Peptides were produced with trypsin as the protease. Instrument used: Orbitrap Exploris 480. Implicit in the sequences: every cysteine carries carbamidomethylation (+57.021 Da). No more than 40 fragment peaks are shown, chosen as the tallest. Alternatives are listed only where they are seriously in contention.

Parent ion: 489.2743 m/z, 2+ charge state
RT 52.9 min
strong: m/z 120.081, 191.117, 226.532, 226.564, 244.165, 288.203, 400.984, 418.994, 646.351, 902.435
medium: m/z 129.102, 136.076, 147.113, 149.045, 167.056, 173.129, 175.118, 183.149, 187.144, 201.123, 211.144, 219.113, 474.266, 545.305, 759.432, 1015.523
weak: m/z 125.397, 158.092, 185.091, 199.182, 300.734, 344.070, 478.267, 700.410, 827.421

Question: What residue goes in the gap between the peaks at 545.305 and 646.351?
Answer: The step is 101.046; threonine (T) has residue mass 101.048 and matches it.

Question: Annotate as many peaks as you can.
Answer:
* 120.081 = immonium F
* 158.092 = y1-NH3
* 175.118 = y1
* 191.117 = a2
* 219.113 = b2
* 288.203 = y2
* 474.266 = y4
* 545.305 = y5
* 646.351 = y6
* 759.432 = y7

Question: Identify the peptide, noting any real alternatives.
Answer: AFITAADLR - confident, 99%